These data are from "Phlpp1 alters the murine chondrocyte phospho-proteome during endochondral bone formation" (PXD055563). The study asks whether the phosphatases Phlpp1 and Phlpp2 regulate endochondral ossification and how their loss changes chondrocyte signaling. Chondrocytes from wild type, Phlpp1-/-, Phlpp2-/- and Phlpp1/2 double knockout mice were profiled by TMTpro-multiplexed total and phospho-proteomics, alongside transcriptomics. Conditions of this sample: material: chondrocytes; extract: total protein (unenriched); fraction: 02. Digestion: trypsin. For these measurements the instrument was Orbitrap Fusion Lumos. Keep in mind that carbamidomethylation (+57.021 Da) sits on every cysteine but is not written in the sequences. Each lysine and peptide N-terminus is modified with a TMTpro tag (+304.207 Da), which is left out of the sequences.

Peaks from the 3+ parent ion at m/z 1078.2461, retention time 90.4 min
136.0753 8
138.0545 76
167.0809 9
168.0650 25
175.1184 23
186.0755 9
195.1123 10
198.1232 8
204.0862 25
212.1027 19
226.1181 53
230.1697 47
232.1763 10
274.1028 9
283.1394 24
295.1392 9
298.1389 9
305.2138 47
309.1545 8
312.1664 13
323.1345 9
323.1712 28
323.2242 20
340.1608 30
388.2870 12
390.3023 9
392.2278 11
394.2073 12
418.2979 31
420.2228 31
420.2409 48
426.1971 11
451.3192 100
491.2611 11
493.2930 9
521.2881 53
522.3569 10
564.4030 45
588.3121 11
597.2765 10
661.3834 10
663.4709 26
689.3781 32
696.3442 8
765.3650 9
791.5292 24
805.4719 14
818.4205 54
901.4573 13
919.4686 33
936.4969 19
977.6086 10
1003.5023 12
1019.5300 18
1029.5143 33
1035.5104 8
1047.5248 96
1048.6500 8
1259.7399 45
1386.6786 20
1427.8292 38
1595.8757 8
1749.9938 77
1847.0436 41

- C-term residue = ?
  Lysine, K.

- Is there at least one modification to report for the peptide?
  Nope.

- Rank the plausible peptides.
  DTPAETQPQNPPPQPAPNAWQVIK (prob. 99%)

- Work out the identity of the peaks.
  451.3192 [y1], 1047.5248 [b7], 1749.9938 [y13], 818.4205 [b5], 226.1181 [int QP], 521.2881 [b2], 420.2409 [b1], 305.2138 [whole tag], 1259.7399 [y8], 564.4030 [y2], 1847.0436 [y14], 1427.8292 [y10], 1029.5143 [b7-H2O], 919.4686 [b6], 689.3781 [b4], 420.2228 [int PPPQ], 340.1608 [int PQN], 323.1712 [int PPQ], 663.4709 [y3], 791.5292 [y4], 283.1394 [int APN], 1386.6786 [b10], 212.1027 [int NP], 1019.5300 [a7], 901.4573 [b6-H2O], 394.2073 [int PQPA], 588.3121 [int PPPQPA], 491.2611 [int PPQPA], 597.2765 [int PNAWQ], 195.1123 [int PP], 977.6086 [y5], 661.3834 [a4], 298.1389 [int PAE], 493.2930 [a2], 696.3442 [int PNAWQV], 309.1545 [int NPP], 198.1232 [int QP-CO], 1048.6500 [y6]